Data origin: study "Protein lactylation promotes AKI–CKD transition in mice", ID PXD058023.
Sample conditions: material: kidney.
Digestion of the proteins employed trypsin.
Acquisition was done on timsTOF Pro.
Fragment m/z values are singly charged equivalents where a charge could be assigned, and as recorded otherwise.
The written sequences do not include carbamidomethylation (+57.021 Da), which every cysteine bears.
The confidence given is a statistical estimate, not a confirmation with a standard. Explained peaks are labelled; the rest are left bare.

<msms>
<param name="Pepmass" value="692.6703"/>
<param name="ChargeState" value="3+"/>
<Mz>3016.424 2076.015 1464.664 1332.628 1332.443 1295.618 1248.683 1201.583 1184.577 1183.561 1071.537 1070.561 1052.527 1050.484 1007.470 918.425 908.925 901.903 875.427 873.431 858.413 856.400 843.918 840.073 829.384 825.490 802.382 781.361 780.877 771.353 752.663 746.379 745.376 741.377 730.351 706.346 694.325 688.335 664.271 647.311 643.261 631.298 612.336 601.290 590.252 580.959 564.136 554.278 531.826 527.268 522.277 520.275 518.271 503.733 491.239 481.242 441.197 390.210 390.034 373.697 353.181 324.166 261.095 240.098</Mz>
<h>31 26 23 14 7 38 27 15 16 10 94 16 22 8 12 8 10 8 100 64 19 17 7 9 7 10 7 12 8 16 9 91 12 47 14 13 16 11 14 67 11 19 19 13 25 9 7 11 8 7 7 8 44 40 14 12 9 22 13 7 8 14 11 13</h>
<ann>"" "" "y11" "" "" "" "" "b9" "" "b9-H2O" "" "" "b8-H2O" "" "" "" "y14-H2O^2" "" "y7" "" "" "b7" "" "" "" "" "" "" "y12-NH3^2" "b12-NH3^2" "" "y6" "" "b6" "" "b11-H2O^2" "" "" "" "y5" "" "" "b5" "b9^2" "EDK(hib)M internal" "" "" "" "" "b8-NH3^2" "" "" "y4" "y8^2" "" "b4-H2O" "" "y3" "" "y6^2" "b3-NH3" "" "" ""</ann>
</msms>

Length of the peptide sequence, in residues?
A total of 16 residues.

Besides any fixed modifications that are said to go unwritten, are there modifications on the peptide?
Yes, hydroxyisobutyrylation on K8.

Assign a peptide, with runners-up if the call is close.
LQQELEDK(hib)MEVEQQSR [90%]

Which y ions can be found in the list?
y3, y4, y5, y6, y7, y8 and y11.

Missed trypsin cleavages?
None were missed.

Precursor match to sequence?
The computed m/z is 692.6686; the error is therefore +2.4 ppm.